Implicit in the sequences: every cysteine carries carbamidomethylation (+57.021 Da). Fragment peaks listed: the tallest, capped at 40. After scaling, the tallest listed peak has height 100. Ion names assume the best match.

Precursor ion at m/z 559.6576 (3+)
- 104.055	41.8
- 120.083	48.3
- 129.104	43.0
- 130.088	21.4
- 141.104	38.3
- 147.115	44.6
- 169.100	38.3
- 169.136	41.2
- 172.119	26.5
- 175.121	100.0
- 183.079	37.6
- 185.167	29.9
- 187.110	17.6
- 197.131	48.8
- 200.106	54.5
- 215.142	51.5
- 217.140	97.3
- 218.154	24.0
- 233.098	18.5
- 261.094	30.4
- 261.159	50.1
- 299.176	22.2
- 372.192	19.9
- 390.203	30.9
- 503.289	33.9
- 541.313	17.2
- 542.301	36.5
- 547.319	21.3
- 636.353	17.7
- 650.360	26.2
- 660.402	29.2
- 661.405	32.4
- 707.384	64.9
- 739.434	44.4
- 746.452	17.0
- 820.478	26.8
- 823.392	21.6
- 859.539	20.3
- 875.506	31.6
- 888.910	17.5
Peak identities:
y1-NH3: 130.088
y1: 147.115
b2-NH3: 183.079
b2: 200.106
y14++: 739.434
Top candidate: AQAINHAEGIEVLLAK
Probability: 0.60
Neutral mass: 1675.951 Da

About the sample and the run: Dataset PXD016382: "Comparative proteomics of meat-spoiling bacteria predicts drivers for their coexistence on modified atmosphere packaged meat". The sample: material: bacterial cells; medium: meat simulation medium; time: exponential growth phase. Enzymatic digestion was performed using trypsin. Instrument = Q Exactive HF-X; fragmentation = HCD.